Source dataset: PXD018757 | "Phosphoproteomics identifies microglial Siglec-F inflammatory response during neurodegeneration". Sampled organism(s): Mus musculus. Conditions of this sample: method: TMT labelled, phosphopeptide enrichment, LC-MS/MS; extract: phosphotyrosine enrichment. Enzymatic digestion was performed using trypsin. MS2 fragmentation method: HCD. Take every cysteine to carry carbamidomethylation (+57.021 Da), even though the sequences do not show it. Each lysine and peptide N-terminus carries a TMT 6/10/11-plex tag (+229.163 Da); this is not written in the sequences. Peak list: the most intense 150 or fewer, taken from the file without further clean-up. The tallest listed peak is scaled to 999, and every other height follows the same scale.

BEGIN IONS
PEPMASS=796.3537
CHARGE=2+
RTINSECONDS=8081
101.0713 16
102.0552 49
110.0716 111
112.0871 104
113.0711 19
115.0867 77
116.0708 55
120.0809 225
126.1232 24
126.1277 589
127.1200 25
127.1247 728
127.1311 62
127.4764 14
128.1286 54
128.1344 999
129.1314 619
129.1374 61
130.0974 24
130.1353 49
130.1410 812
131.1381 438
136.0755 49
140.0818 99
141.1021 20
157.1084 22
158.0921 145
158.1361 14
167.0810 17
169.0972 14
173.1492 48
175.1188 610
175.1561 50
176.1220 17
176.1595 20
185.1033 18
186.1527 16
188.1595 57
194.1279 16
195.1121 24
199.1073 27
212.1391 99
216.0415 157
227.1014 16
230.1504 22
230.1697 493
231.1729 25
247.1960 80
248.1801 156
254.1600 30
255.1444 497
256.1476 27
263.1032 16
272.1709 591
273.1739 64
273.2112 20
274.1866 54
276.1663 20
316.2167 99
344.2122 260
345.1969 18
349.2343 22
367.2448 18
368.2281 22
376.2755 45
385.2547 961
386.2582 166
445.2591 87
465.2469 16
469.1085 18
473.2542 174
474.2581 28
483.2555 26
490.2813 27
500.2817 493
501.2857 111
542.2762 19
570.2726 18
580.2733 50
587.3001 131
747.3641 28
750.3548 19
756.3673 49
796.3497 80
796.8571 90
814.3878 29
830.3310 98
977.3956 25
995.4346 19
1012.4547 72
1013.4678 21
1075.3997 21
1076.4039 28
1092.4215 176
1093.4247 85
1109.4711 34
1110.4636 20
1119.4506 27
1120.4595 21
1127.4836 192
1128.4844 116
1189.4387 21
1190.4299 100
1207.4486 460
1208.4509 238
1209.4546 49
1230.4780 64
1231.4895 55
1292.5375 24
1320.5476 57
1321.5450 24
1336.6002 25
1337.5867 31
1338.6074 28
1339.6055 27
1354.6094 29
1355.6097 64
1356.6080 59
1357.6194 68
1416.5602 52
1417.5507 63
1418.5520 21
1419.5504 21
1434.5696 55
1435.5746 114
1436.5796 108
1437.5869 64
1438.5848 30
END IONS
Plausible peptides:
#1 NENY(ph)FDDIPR (near certain, 99%)
Theoretical neutral mass: 1590.6918 Da | Share of listed intensity explained: 80% | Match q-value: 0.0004 | Protein match: Ankyrin repeat and sterile alpha motif domain-containing protein 1B (Anks1b, Q8BIZ1) | Position in protein: 1003-1012 | Taxon: Mus musculus
Peak assignments: [(128.1344, "reporter"), (385.2547, "y3"), (130.1410, "reporter"), (127.1247, "reporter"), (129.1314, "reporter"), (175.1188, "y1"), (272.1709, "y2"), (126.1277, "reporter"), (255.1444, "y2-NH3"), (500.2817, "y4"), (230.1697, "whole tag"), (1207.4486, "b7"), (131.1381, "reporter"), (344.2122, "b1"), (1208.4509, "b7 isotope"), (120.0809, "Imm-F"), (1092.4215, "b6"), (473.2542, "b2"), (386.2582, "y3 isotope"), (216.0415, "Imm-Y(ph)"), (158.0921, "y1-NH3"), (587.3001, "b3"), (501.2857, "y4 isotope"), (112.0871, "Imm-R-NH3"), (1190.4299, "b7-NH3"), (316.2167, "a1"), (830.3310, "b4"), (796.8571, "parent(2+) isotope"), (445.2591, "a2"), (1093.4247, "b6 isotope"), (796.3497, "parent(2+)"), (1230.4780, "y9-H2O"), (273.1739, "y2 isotope"), (127.1311, "reporter"), (129.1374, "reporter"), (1231.4895, "y9-H2O isotope"), (128.1286, "reporter"), (136.0755, "Imm-Y"), (102.0552, "Imm-E"), (130.1353, "reporter"), (1209.4546, "b7 2nd isotope"), (254.1600, "y2-H2O"), (747.3641, "parent-H3PO4(2+)"), (1076.4039, "b6-NH3 isotope"), (474.2581, "b2 isotope"), (1119.4506, "y8"), (256.1476, "y2-NH3 isotope"), (483.2555, "y4-NH3"), (977.3956, "b5"), (231.1729, "whole tag isotope"), (127.1200, "reporter"), (126.1232, "reporter"), (368.2281, "y3-NH3"), (157.1084, "y1-H2O"), (1189.4387, "b7-H2O"), (1120.4595, "y8 isotope"), (1075.3997, "b6-NH3"), (367.2448, "y3-H2O"), (570.2726, "b3-NH3"), (176.1220, "y1 isotope"), (263.1032, "int(FD)")]